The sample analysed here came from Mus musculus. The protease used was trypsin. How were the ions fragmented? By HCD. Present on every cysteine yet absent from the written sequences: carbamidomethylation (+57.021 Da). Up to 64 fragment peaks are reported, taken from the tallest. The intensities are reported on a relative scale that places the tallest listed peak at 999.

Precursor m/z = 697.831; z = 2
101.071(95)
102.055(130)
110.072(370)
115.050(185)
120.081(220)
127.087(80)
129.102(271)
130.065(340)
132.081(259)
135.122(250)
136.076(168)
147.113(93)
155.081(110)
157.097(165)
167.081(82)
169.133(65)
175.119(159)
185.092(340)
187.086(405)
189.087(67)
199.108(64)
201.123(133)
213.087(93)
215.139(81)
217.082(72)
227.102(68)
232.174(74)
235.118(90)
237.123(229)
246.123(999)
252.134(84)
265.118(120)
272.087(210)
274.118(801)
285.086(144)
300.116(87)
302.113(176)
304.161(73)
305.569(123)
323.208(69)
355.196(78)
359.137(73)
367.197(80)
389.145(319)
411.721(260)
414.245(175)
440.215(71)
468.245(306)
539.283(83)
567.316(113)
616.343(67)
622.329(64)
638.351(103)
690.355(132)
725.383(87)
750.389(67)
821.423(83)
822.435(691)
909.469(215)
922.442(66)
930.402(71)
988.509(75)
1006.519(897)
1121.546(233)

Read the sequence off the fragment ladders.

The precursor's neutral mass is 1393.647 Da, given m/z 697.831 and charge 2+.

In the y series, reading runs from the C-terminus and begins at water plus a proton (19.018):
y1 147.113: +128.095 = K
y3 367.197: +220.084 = possibly G + Y
y4 468.245: +101.048 = T
y5 567.316: +99.071 = V
y6 638.351: +71.035 = A
y7 725.383: +87.032 = S
y8 822.435: +97.052 = P
y9 909.469: +87.034 = S
y10 1006.519: +97.050 = P
y11 1121.546: +115.027 = D
Subtracting the last y ion from MH+: 273.11 = possibly C(+57.02) + L/I, or S + W

b ions: N-terminus first, starting mass one proton (1.007):
b2 274.118: +273.111 = possibly C(+57.02) + L/I, or S + W
b3 389.145: +115.027 = D

These singly charged ions give only part of the sequence: {273.111}DPSPSAVT{220.084}K.

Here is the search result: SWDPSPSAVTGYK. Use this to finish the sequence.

273.111 = SW (calculated 273.111)
220.084 = GY (calculated 220.085)
Calculated mass 1393.651 Da; observed 1393.647 Da.

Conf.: very strong, 99%
Matched peaks: 129.102: y1-H2O, 136.076: Y immonium, 147.113: y1, 157.097: int(PS-CO), 167.081: int(PS-H2O), 185.092: int(PS), 201.123: int(VT), 213.087: int(DP), 246.123: a2, 274.118: b2, 300.116: int(DPS), 302.113: int(WD), 355.196: int(PSAV), 367.197: y3, 389.145: b3, 411.721: y8^2, 440.215: int(PSPSA), 468.245: y4, 539.283: int(PSPSAV), 567.316: y5, 638.351: y6, 725.383: y7, 822.435: y8, 909.469: y9, 988.509: y10-H2O, 1006.519: y10, 1121.546: y11